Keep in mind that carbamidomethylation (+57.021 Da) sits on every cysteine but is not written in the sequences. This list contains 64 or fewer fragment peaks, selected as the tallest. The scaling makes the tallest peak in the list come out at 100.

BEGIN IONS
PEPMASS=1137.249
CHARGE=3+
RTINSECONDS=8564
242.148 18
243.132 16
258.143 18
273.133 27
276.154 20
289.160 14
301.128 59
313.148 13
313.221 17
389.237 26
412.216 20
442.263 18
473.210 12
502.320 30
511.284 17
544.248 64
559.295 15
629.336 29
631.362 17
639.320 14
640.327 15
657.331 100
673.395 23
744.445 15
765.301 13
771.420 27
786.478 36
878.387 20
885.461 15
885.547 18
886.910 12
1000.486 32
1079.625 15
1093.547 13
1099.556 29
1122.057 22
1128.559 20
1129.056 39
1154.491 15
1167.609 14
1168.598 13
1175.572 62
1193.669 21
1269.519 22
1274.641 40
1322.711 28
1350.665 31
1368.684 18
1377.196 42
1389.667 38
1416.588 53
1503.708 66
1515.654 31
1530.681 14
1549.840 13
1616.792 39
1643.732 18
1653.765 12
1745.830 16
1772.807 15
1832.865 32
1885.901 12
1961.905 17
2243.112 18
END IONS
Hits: {"HYTAAIPTNVVGPYDNFNIENGHVLSALINR": 0.90}
Elemental formula: C153H233N43O46 | Monoisotopic mass: 3408.7215 Da | Backbone bonds with an ion: 14 of 30 | Protein: GDP-L-fucose synthase (GFUS, A0A671UWY8) | Taxon: Sparus aurata | Precursor neutral mass: 3408.725 Da | Residues whose order the peaks leave open: H1-Y2, T3-A4, P7-V11, P13-F17, N18-I19, G22-H23, S26-I29, N30-R31
Ions assigned: 289.16: y2, 673.40: y6, 786.48: y7, 885.55: y8, 1079.63: y10, 1193.67: y11, 1322.71: y12, 1549.84: y14, 1093.55: y19++, 2243.11: y20, 1122.06: y20++, 1377.20: y25++, 301.13: b2, 473.21: b4, 544.25: b5, 657.33: b6, 1167.61: b11, 1368.68: y25-NH3++, 639.32: b6-H2O, 273.13: a2, 629.34: a6, 313.15: int. PTN, 412.22: int. PTNV, 511.28: int. PTNVV

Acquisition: Species sampled: Sparus aurata. Conditions of this sample: material: skin mucus; treatment: hypoxia. Enzyme used for proteolysis: trypsin. The spectra were recorded on Q Exactive.